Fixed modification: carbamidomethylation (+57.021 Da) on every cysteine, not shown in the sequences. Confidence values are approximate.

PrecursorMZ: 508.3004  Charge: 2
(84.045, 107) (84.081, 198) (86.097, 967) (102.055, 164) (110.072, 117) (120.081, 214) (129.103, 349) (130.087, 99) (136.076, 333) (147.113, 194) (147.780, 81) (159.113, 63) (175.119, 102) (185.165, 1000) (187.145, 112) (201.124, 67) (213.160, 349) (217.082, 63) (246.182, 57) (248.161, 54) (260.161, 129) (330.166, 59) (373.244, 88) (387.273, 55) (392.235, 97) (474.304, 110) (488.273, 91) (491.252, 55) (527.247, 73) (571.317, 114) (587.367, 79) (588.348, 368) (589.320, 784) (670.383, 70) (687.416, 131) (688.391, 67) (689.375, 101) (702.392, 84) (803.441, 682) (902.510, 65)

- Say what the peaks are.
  [(147.113, "y1 +K"), (587.367, "y5"), (702.392, "y6 +D"), (902.510, "y8 +SI"), (201.124, "b2 +IS"), (129.103, "y1-H2O"), (130.087, "y1-NH3"), (527.247, "b5-NH3"), (84.081, "Imm-K-NH3"), (86.097, "Imm-L/I")]

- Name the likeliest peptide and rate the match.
  ISIDN(deam)VILK
Reliability: 90%
Runners-up: none

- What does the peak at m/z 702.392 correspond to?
  m/z 702.392 is due to y6, that is, the last 6 residues (DNVILK), charge 1+.

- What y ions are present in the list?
  y1, y5, y6 and y8.

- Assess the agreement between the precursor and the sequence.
  Against the calculated m/z of 508.3053, the error is -9.7 ppm.

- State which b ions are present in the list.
  b2.